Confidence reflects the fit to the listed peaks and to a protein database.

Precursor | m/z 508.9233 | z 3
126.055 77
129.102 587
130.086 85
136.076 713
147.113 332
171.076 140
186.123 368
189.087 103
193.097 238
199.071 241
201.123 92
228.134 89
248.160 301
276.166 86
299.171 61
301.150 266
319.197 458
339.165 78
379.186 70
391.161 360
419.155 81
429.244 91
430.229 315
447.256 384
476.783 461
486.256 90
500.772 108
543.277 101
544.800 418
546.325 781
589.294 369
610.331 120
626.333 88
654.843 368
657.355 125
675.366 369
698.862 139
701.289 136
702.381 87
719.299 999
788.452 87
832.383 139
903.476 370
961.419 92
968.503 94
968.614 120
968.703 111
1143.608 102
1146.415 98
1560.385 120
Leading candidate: ESGYGKDIEVQATK (confidence 99%)
Mods: none | Chemical formula: C65H105N17O25 | Calculated mass: 1523.7468 Da | Explained intensity: 72% | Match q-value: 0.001 | Species: Spironucleus salmonicida
Fragment annotation: [(129.102, "y1-H2O"), (130.086, "y1-NH3"), (136.076, "Imm-Y"), (147.113, "y1"), (186.123, "internal-GK"), (189.087, "a2"), (199.071, "b2-H2O"), (228.134, "internal-VQ"), (248.160, "y2"), (299.171, "internal-VQA"), (301.150, "internal-GKD"), (319.197, "y3"), (419.155, "b4-H2O"), (429.244, "y4-H2O"), (430.229, "y4-NH3"), (447.256, "y4"), (486.256, "internal-KDIE"), (544.800, "y10++"), (546.325, "y5"), (626.333, "y11++"), (654.843, "y12++"), (657.355, "y6-H2O"), (675.366, "y6"), (719.299, "b7-H2O"), (788.452, "y7"), (832.383, "b8-H2O"), (903.476, "y8"), (961.419, "b9-H2O")]

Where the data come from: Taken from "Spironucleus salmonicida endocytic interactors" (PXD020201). Sample origin: Spironucleus salmonicida. Conditions of this sample: extract: native anti-HA co-immunoprecipitation eluate. The digest was prepared with trypsin. Instrument for these spectra: Orbitrap Fusion Lumos.